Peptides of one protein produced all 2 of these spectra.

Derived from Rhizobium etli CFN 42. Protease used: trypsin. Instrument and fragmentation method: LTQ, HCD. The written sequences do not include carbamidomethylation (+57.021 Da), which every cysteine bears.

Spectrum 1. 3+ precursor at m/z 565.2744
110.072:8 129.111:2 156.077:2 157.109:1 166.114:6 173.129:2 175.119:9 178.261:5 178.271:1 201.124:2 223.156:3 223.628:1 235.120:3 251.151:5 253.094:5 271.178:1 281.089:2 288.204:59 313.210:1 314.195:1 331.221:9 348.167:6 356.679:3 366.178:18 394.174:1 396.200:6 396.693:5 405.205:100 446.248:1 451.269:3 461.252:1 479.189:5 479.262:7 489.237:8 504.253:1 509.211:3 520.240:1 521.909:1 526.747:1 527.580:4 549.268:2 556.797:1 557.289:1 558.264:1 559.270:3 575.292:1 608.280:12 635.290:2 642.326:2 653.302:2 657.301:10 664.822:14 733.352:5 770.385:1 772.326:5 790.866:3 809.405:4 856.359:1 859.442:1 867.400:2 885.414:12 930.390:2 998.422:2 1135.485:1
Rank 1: IDHLYQDPHEDRR
Est. probability: 0.99
Peak labels:
y6++ 405.205
b3 366.178
y10++ 664.822
b7 885.414
y9++ 608.280
y2 331.221
y1 175.119
y11+++ 489.237
immonium H 110.072
b4 479.262
y6-H2O++ 396.200
y2++ 166.114
b3-H2O 348.167
y11++ 733.352
DPHE internal 479.189
y6-NH3++ 396.693
DH internal 253.094
HL internal 251.151
y12+++ 527.580
y6 809.405
precursor-H2O+++ 559.270
PH internal 235.120
a4 451.269
HL-CO internal 223.156
y12++ 790.866
y5++ 356.679
b7-H2O 867.400
b5 642.326
PHEDR internal 635.290
a2 201.124
b4-H2O 461.252
y8++ 526.747
y2-H2O 313.210
b6 770.385
y4-NH3 558.264
y4 575.292
y3++ 223.628
LYQD internal 520.240
y1-H2O 157.109
y2-NH3 314.195
y3 446.248

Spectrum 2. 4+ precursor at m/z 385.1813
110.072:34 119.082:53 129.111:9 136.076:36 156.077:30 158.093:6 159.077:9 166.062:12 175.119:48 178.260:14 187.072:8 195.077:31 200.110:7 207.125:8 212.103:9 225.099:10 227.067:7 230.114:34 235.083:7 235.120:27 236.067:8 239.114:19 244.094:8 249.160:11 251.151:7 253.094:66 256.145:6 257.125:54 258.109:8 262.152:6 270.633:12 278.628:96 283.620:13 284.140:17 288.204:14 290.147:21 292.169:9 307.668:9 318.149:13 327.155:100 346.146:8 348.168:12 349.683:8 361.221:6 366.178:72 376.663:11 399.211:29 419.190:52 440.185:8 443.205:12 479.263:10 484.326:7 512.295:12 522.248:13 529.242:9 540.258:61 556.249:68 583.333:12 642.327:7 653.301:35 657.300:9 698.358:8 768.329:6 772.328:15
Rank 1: IDHLYQDPHEDR
Est. probability: 0.99
Peak labels:
y5++ 327.155
y4++ 278.628
b3 366.178
y4 556.249
DH internal 253.094
y3 419.190
y1 175.119
immonium Y 136.076
y5 653.301
immonium H 110.072
PH internal 235.120
y2 290.147
y5-H2O++ 318.149
b7++ 443.205
b3-H2O 348.168
b4 479.263
DH-CO internal 225.099
DHLY internal 529.242
PH-CO internal 207.125
QD internal 244.094
y7-NH3++ 440.185
HL internal 251.151
b5 642.327
y6 768.329
y1-NH3 158.093

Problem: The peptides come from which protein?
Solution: GDP-mannose 4,6-dehydratase (noeL1, Q2KC60).

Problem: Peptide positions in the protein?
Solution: IDHLYQDPHEDR (43-54), IDHLYQDPHEDRR (43-55).

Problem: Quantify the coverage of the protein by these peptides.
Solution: They account for 13 of the protein's 360 residues (4%).